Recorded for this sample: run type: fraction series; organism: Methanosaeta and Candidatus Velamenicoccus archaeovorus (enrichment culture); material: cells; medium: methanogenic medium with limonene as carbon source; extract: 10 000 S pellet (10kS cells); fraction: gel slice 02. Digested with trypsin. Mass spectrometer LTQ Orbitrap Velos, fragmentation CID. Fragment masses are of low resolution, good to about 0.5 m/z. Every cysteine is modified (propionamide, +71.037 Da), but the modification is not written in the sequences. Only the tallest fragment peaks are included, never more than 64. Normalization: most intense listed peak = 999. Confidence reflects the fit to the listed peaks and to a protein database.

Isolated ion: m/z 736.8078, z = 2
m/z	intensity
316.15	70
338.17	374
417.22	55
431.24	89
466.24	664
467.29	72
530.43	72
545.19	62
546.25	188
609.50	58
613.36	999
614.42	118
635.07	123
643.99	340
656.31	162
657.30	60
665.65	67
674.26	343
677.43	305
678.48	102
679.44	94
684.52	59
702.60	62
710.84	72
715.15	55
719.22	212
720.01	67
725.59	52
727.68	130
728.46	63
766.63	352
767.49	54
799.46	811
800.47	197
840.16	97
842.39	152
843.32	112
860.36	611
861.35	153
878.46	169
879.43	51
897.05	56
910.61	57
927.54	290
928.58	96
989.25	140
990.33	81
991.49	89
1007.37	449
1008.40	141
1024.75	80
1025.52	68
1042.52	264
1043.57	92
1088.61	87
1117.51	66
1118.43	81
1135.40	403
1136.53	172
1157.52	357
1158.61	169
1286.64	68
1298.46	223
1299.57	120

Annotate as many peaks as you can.
y2 +YR 338.17
y3 +Q 466.24
y4 +F 613.36
y5 +W 799.46
y6 +Q 927.54
y7 +D 1042.52
y8 +D 1157.52
y9 +E 1286.64
y9++ 643.99
b3 +DAE 316.15
b4 +D 431.24
b5 +D 546.25
b6 +Q 674.26
b7 +W 860.36
b8 +F 1007.37
b9 +Q 1135.40
b10 +Y 1298.46
b6-H2O 656.31
b7-H2O 842.39
b9-H2O 1117.51
b9-NH3 1118.43
precursor-H2O++ 727.68
y3 M+1 467.29
y4 M+1 614.42
y5 M+1 800.47
b7 M+1 861.35
y6 M+1 928.58
b8 M+1 1008.40
y7 M+1 1043.57
b9 M+1 1136.53
y8 M+1 1158.61
b10 M+1 1299.57

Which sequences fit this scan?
{"DAEDDQWFQYR": "confident, 99%"}

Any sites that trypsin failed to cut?
No missed sites.

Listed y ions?
y2, y3, y4, y5, y6, y7, y8 and y9.

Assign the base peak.
Ion: y4. m/z: 613.36. Corresponds to the last 4 residues (FQYR), charge 1+.